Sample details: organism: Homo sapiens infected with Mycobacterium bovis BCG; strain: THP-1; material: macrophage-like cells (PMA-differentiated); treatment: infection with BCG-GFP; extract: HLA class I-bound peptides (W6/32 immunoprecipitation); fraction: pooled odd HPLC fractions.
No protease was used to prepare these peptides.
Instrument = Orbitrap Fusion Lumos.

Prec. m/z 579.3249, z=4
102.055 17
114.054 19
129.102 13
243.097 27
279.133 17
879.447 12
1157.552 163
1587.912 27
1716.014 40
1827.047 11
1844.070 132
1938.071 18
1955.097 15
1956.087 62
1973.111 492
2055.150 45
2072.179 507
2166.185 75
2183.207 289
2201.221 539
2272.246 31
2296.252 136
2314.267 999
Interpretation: [+42.0106]-AEVEQKKKRTFRKFTYRG
Confidence in the match: 0.90
Modified residues: acetylation on the N-terminus | Formula: C104H168N32O28 | Calculated mass: 2313.2706 Da | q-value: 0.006 | Source protein: Small ribosomal subunit protein uS19 (RPS15, P62841) | Residues: 2-19 | Residues the ladder does not order: K7-G18
Fragment ions:
ion	m/z
y12	1587.912
y13	1716.014
y14	1844.070
y15	1973.111
y16	2072.179
y17	2201.221
b1	114.054
b2	243.097
y14-NH3	1827.047
y15-H2O	1955.097
y15-NH3	1956.087
y16-NH3	2055.150
y17-H2O	2183.207
p	2314.267
imm(E)	102.055